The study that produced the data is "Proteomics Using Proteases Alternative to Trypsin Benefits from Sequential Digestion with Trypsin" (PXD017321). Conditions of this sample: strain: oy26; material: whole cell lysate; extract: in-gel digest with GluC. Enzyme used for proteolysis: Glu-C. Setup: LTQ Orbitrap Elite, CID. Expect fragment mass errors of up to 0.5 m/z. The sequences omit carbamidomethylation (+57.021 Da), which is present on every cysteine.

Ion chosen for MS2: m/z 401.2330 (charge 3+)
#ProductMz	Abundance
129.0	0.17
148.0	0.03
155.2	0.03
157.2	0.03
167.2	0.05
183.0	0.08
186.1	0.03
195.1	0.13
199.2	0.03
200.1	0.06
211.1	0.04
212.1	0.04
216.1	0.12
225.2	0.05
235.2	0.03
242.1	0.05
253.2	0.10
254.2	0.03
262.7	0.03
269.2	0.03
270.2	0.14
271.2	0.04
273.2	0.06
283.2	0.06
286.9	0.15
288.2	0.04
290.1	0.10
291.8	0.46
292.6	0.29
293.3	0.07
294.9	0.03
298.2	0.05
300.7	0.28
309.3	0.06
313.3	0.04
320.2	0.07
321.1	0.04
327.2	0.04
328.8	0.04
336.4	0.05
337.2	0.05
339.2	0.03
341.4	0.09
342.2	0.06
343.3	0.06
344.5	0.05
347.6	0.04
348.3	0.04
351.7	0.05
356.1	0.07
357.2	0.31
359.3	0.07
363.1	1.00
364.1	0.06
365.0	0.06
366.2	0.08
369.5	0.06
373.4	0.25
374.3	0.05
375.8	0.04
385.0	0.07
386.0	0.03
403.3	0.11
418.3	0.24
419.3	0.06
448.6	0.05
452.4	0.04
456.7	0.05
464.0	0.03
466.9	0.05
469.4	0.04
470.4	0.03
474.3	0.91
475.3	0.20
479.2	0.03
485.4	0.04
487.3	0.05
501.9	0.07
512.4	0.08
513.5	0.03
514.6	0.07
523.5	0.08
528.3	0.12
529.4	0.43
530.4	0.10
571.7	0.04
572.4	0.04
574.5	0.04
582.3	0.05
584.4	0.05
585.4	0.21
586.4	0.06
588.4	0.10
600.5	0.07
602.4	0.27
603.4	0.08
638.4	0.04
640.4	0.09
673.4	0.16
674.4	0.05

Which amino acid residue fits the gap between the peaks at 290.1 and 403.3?
It works out to 113.2, which fits leucine or isoleucine (L/I) (residue mass 113.1).

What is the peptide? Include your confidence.
RIMKAQALRD
Confidence in the match: 0.99

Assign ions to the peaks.
290.1 y2, 403.3 y3, 474.3 y4, 602.4 y5, 673.4 y6, 523.5 y9++, 270.2 b2, 529.4 b4, 600.5 b5, 300.7 b5++, 357.2 b9+++, 253.2 b2-NH3, 291.8 b5-H2O++, 373.4 a3, 475.3 y4 iso1, 530.4 b4 iso1, 603.4 y5 iso1, 674.4 y6 iso1

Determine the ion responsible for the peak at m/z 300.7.
The peak at m/z 300.7 comes from b5++, that is, the first 5 residues (RIMKA), charge 2+.

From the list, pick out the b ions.
b2, b4, b5 and b9.

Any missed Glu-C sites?
None present.

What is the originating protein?
Heat shock protein 90 homolog (swo1, P41887), residues 587 to 596.